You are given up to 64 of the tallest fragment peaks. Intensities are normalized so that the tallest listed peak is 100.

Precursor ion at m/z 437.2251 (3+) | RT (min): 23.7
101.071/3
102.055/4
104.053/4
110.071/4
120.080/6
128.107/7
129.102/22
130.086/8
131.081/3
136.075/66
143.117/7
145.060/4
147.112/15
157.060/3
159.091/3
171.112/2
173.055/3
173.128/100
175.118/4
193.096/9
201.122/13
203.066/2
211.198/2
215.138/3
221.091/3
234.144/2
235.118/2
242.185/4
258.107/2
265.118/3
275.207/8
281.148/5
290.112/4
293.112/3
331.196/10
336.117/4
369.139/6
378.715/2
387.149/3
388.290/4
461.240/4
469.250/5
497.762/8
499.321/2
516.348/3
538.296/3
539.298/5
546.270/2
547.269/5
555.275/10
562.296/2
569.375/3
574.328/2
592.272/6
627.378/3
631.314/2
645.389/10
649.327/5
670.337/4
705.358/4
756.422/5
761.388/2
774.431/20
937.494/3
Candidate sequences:
* SIDGYEEQLKK - 0.99
Mods: none
Precursor mass error: -2.0 ppm
Bond coverage: 9 of 10
Neutral mass: 1308.653 Da
Fragment ions:
- 101.07: immonium Q
- 102.06: immonium E
- 129.10: y1-H2O
- 130.09: y1-NH3
- 136.08: immonium Y
- 145.06: internal DG-CO
- 147.11: y1
- 173.06: internal DG
- 173.13: a2
- 193.10: internal GY-CO
- 201.12: b2
- 221.09: internal GY
- 242.19: internal LK
- 258.11: internal EQ
- 265.12: internal YE-CO
- 275.21: y2
- 293.11: internal YE
- 336.12: internal DGY
- 369.14: internal EEQ-H2O
- 378.72: y6-H2O^2
- 387.15: internal EEQ
- 388.29: y3
- 469.25: y7^2
- 497.76: y8^2
- 499.32: y4-NH3
- 516.35: y4
- 546.27: y9-H2O^2
- 555.28: y9^2
- 627.38: y5-H2O
- 645.39: y5
- 756.42: y6-H2O
- 774.43: y6
- 937.49: y7

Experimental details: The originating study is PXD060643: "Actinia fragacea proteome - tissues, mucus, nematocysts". The sample was obtained from Actinia fragacea. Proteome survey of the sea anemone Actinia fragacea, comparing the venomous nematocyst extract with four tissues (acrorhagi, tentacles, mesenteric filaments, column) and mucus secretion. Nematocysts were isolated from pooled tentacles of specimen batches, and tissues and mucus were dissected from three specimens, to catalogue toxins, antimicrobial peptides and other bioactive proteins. Sample details: extract: SDT buffer protein extract, trypsin digest. Protein cleavage by trypsin. Setup: Q Exactive HF, HCD.